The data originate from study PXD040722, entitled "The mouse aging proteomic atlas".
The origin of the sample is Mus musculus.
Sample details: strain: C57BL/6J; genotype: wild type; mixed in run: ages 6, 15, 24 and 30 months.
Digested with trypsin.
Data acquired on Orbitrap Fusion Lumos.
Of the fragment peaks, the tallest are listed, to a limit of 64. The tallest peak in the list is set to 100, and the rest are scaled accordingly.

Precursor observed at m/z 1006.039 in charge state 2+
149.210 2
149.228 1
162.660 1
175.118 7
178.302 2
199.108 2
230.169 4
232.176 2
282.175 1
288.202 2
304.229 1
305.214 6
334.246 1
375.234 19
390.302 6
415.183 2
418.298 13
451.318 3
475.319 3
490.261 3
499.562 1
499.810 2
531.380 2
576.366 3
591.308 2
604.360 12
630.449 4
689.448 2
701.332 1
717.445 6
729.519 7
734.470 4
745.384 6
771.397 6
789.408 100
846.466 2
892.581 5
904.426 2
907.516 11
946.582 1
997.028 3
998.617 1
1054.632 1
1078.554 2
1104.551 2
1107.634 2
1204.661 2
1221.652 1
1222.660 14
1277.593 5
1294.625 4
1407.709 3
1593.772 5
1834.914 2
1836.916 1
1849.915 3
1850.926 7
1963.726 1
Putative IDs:
* (+304.21)-LGELW(+3.99)VTDPTTDSLR: fairly high
Modifications: a TMTpro tag on the N-terminus and oxidation to kynurenine on W5 | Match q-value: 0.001 | Stretches of unproven order: V6-T7, P9-T10
Fragment matches: y1+ at 175.118, y2+ at 288.202, y3+ at 375.234, y4+ at 490.261, y5+ at 591.308, y7+ at 789.408, y8+ at 904.426, y10+ at 1104.551, y11+ at 1294.625, y12+ at 1407.709, y14+ at 1593.772, b1+ at 418.298, b2+ at 475.319, b3+ at 604.360, b4+ at 717.445, b5+ at 907.516, b7+ at 1107.634, b8+ at 1222.660, y7-H2O+ at 771.397, y11-NH3+ at 1277.593, a1+ at 390.302, a3+ at 576.366, a4+ at 689.448, precursor-H2O++ at 997.028, int. PT at 199.108, int. TDPT at 415.183, tag ion at 305.214